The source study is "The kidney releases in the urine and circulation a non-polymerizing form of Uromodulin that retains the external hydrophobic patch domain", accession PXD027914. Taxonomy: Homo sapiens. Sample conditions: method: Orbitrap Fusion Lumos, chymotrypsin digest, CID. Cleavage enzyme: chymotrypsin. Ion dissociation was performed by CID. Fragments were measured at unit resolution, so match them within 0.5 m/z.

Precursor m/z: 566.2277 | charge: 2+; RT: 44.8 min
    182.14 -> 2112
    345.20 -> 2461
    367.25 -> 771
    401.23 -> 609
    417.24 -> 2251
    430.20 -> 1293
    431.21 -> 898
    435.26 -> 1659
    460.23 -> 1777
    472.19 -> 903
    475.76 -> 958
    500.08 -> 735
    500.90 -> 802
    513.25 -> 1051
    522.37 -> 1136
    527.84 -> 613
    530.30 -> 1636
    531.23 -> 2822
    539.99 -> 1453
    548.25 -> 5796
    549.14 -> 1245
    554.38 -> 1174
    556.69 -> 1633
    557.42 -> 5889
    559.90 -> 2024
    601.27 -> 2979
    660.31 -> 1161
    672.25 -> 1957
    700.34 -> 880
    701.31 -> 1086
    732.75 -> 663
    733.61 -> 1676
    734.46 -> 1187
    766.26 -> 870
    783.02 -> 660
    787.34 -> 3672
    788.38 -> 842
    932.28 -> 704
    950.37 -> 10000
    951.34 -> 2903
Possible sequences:
* QVEDEADYY (confidence 0.50)
* VEAGDEADYY (confidence 0.40)
The fragments do not clearly separate these candidates.
Neutral mass: 1130.441 Da
Fragment ions for the leading candidate:
| m/z | ion |
|---|---|
| 182.14 | y1 |
| 345.20 | y2 |
| 460.23 | y3 |
| 472.19 | b4 |
| 513.25 | y4-18 |
| 531.23 | y4 |
| 557.42 | prec-18^2 |
| 601.27 | b5 |
| 660.31 | y5 |
| 672.25 | b6 |
| 787.34 | b7 |
| 788.38 | b7+i |
| 932.28 | b8-18 |
| 950.37 | b8 |
| 951.34 | b8+i |